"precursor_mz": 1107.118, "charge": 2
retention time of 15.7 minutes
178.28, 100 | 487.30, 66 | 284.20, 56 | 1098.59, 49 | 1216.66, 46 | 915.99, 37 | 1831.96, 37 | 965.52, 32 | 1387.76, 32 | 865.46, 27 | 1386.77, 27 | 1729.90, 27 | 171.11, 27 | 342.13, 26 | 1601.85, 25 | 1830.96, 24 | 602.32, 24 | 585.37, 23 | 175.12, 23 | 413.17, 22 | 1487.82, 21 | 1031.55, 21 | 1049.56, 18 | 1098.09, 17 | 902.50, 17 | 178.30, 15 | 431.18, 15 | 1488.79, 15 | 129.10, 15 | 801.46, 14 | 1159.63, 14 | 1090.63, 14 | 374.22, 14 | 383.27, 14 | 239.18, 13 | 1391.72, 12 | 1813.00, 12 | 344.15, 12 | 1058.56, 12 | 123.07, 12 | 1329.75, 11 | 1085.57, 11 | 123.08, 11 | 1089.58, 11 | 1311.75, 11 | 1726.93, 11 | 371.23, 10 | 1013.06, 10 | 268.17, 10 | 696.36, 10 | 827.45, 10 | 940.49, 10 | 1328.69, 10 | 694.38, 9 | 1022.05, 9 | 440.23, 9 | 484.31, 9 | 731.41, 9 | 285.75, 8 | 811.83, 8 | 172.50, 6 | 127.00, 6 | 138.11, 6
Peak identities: 175.12 y_1, 374.22 y_3, 487.30 y_4, 602.32 y_5, 801.46 y_7, 902.50 y_8, 1031.55 y_9, 1159.63 y_10, 1216.66 y_11, 1329.75 y_12, 1386.77 y_13, 1487.82 y_14, 1601.85 y_15, 1729.90 y_17, 865.46 y_17++, 1830.96 y_18, 915.99 y_18++, 965.52 y_19++, 1022.05 y_20++, 171.11 b_2, 284.20 b_3, 383.27 b_4, 484.31 b_5, 827.45 b_9, 1311.75 b_14, 1726.93 b_18, 1013.06 y_20-H2O++, 1098.09 precursor-H2O++, 1098.59 precursor-NH3++, 1831.96 y_18 M+1
ID: VAIVTGANTGIGKETAKDLAQR (prob. 0.99)
Mods: none
Formula: C94H165N29O32
Calculated mass: 2212.2175 Da
Cleavages seen: 17 of 21
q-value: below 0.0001
Protein: Retinol dehydrogenase 11 (Rdh11, Q9QYF1)
Position in protein: 40-61
Protein's organism: Mus musculus
Precursor neutral mass: 2212.221 Da
Stretches of unproven order: V1-A2, G6-A7, A16-K17, A20-Q21

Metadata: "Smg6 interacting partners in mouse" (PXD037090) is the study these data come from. The sample originates from Mus musculus. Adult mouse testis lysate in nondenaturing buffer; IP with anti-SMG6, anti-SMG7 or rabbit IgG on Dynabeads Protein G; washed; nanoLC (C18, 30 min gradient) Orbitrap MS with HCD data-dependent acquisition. The sample: material: chromatoid body from testis; genotype: Smg6 germ-cell conditional knockout (Ngn3-Cre); extract: DDX4 immunoprecipitation (chromatoid body isolation). Cleaved with trypsin. Recorded with HCD fragmentation (instrument: LTQ Orbitrap Elite).